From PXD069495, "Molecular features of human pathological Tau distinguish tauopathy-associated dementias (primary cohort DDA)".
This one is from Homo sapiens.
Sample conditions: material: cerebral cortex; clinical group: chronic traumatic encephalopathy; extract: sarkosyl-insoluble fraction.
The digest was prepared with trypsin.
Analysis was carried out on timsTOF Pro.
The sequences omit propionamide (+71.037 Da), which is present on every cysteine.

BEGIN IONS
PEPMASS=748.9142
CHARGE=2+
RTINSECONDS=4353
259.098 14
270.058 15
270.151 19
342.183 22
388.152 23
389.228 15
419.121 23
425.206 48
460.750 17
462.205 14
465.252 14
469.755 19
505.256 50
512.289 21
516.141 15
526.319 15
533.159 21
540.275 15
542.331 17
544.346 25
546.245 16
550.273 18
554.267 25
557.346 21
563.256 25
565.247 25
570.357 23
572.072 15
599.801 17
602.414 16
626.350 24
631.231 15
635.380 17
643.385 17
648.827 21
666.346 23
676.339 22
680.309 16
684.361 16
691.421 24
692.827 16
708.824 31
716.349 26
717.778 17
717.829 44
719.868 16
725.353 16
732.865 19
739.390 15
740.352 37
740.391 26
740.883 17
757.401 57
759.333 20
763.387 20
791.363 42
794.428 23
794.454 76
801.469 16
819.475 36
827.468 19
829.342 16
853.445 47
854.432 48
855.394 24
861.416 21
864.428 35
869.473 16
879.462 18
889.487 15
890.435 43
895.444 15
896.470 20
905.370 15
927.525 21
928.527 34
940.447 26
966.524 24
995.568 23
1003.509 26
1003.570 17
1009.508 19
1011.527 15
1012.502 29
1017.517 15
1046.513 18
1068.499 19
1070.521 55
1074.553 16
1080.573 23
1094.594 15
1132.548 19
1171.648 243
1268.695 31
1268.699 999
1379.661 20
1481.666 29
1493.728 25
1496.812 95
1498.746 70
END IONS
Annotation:
  643.385 y6
  927.525 y9 +GIN
  1171.648 y11 +PF
  1268.699 y12 +P
  740.391 b7
  854.432 b8 +N
  626.350 y6-NH3
  1496.812 p
  342.183 int PPF
  512.289 int PPFGI
Proposed peptide: DLPPFGINSPQALK
Conf.: fairly high, 90%
Competing matches: -
Molecular formula: C69H109N17O20
Monoisotopic mass: 1495.8035 Da
Precursor mass error: +6.9 ppm
Explained intensity: 41%
Protein match: Rap guanine nucleotide exchange factor 2 (RAPGEF2, Q9Y4G8)
Location: 1072-1085